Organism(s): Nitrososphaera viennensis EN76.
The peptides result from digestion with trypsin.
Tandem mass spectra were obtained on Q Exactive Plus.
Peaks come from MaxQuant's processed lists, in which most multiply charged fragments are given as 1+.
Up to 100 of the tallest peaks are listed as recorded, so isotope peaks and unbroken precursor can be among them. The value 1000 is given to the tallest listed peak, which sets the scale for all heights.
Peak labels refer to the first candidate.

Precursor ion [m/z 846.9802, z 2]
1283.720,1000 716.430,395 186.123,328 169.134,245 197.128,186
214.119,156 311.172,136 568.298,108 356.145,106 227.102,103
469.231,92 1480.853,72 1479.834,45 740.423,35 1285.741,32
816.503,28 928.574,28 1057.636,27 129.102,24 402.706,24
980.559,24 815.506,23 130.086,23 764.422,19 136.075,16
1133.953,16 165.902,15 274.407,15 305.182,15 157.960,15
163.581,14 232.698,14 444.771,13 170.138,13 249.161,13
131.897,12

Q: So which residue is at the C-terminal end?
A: K (lysine).

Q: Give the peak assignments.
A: 305.182 -> y3, 716.430 -> y7, 815.506 -> y8, 928.574 -> y9, 1057.636 -> y10, 1283.720 -> y12, 1479.834 -> y14, 740.423 -> y14++, 214.119 -> b2, 311.172 -> b3, 129.102 -> y1-H2O, 130.086 -> y1-NH3, 186.123 -> a2, 169.134 -> int. VP-CO, 197.128 -> int. VP, 227.102 -> int. PE, 356.145 -> int. PEE, 469.231 -> int. PEEI, 568.298 -> int. PEEIV, 170.138 -> int. VP-CO isotope

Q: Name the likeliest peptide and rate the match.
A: NVPVPEEIVPSKVSAK
Chance of being right: 99%